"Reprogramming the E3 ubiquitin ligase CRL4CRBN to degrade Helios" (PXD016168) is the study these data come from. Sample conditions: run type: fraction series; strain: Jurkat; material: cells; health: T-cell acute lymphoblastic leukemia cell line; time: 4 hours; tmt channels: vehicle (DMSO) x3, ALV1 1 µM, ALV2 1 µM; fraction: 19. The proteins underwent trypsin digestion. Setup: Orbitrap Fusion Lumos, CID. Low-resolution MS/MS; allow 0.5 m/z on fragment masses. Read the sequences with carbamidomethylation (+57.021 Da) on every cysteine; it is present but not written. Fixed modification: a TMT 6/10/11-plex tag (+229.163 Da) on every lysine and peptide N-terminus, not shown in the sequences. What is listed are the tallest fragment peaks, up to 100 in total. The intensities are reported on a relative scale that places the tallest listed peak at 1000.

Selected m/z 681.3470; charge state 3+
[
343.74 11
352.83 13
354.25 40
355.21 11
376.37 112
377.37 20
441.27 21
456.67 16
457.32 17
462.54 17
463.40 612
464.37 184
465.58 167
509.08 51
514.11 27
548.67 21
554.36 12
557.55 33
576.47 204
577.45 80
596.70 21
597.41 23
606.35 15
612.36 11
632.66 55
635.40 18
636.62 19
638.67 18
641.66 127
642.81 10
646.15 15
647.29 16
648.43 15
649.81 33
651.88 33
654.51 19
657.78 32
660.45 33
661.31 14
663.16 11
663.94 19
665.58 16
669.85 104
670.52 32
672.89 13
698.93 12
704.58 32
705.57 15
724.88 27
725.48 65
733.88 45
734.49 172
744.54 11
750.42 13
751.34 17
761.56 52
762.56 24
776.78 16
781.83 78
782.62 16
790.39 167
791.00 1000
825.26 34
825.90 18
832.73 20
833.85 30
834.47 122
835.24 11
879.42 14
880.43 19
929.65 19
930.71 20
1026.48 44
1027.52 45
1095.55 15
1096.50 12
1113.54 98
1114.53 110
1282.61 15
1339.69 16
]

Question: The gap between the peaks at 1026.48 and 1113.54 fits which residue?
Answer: The spacing comes out at 87.06. That corresponds to serine (S), residue mass 87.03.

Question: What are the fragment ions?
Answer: 376.37 -> y1, 463.40 -> y2, 576.47 -> y3, 761.56 -> y5, 832.73 -> y6, 509.08 -> y8 2+, 1026.48 -> b6, 1113.54 -> b7, 557.55 -> b7 2+, 641.66 -> b9 2+, 669.85 -> b10 2+, 733.88 -> b11 2+, 790.39 -> b12 2+, 724.88 -> b11-H2O 2+, 377.37 -> y1 isotope, 464.37 -> y2 isotope, 577.45 -> y3 isotope, 762.56 -> y5 isotope

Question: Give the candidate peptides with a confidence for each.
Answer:
* QNYDEM(+15.99)SPAGQISK (firm)

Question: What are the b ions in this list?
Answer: b6, b7, b9, b10, b11 and b12.

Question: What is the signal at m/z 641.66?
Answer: The peak at m/z 641.66 is b9 2+: the first 9 residues (QNYDEMSPA), charge 2+.

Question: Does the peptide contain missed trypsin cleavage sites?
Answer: No missed sites.

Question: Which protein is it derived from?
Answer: Golgin subfamily B member 1 (GOLGB1, Q14789), residues 961 to 974.